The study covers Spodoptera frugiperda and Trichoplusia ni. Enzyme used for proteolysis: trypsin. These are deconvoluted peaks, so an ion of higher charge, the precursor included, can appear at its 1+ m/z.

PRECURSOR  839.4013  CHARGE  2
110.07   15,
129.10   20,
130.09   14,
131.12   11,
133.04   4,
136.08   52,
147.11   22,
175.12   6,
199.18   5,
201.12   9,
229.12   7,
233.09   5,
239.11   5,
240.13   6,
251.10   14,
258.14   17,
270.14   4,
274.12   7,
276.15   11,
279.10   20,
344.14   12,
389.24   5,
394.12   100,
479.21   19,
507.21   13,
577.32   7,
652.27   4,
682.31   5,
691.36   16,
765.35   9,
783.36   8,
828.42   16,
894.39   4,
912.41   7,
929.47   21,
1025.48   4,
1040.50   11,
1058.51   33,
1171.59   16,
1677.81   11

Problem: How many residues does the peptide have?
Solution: 14 residues in total.

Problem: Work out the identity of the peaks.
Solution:
- imm(H), 110.07
- y_1-H2O, 129.10
- y_1-NH3, 130.09
- imm(Y), 136.08
- y_1, 147.11
- internal DL-CO, 201.12
- internal DL, 229.12
- internal TH, 239.11
- a_2, 251.10
- y_2-H2O, 258.14
- y_2, 276.15
- b_2, 279.10
- internal DDL, 344.14
- y_3, 389.24
- b_3, 394.12
- a_4, 479.21
- b_4, 507.21
- y_5, 577.32
- y_6, 691.36
- y_7, 828.42
- y_8, 929.47
- y_9-H2O, 1040.50
- y_9, 1058.51
- y_10, 1171.59

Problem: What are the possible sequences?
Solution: YDDLIETHNSTLEK
How sure: 99%